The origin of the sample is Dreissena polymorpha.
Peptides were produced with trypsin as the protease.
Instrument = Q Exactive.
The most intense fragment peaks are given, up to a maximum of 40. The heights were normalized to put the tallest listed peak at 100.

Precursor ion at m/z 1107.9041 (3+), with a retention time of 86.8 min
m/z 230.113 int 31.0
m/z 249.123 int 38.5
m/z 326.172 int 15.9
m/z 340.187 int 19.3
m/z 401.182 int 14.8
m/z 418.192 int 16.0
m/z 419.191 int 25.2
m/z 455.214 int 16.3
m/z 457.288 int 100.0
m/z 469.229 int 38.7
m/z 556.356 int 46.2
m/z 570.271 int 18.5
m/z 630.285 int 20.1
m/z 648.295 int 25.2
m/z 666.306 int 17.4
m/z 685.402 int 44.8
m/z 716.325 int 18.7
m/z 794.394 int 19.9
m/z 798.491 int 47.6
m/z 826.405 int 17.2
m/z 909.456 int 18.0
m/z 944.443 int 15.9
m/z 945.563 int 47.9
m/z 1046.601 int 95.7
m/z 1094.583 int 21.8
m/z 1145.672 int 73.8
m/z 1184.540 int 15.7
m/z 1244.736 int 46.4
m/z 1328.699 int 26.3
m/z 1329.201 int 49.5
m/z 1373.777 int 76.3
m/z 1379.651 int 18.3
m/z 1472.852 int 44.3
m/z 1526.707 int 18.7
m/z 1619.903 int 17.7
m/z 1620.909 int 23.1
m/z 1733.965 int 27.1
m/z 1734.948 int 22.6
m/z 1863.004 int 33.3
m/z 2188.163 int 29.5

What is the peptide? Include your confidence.
TFSTQTPIEEPEVENFVEVVTFIEVPGKR (confident, 99%)

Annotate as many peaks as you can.
230.113 = internal TQ, 249.123 = b2, 326.172 = internal PEV, 340.187 = internal PIE, 418.192 = internal STQT, 419.191 = b4-H2O, 455.214 = internal EPEV, 457.288 = y4, 469.229 = internal PIEE, 556.356 = y5, 648.295 = b6-H2O, 666.306 = b6, 685.402 = y6, 716.325 = internal PEVENF, 798.491 = y7, 945.563 = y8, 1046.601 = y9, 1094.583 = y19 2+, 1145.672 = y10, 1244.736 = y11, 1328.699 = y23 2+, 1329.201 = y23 2+ isotope, 1373.777 = y12, 1472.852 = y13, 1619.903 = y14, 1620.909 = y14 isotope, 1733.965 = y15, 1863.004 = y16, 2188.163 = y19

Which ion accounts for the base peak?
At m/z 457.288: y4, corresponding to the last 4 residues (PGKR), charge 1+.